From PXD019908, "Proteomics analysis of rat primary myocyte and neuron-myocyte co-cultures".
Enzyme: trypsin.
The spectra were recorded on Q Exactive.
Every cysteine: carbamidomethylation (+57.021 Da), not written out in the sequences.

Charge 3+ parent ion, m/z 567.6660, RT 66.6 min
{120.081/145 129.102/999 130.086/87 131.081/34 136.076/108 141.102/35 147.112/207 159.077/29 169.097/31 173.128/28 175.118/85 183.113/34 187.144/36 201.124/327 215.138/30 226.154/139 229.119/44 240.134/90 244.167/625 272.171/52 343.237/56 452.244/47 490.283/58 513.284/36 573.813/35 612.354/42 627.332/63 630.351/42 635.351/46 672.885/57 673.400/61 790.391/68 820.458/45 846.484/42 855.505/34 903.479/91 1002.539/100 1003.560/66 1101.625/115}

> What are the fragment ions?
129.102 y1-H2O
130.086 y1-NH3
136.076 immonium Y
147.112 y1
201.124 a2
226.154 y2-H2O
229.119 b2
240.134 int PAA
244.167 y2
343.237 y3
513.284 int HYLV
573.813 b10++
630.351 b11++
672.885 y12++
846.484 b8
855.505 y7

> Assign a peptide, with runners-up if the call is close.
1) DIKPAALHHYLVVPK - near certain, 99%

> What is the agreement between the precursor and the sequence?
The computed m/z is 567.6664; the error is therefore -0.7 ppm.

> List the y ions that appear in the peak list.
y1, y2, y3, y7 and y12.

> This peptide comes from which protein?
Adenosine 5'-monophosphoramidase HINT3 (Hint3, Q8K3P7), residues 69 to 83.

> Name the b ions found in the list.
b2, b8, b10 and b11.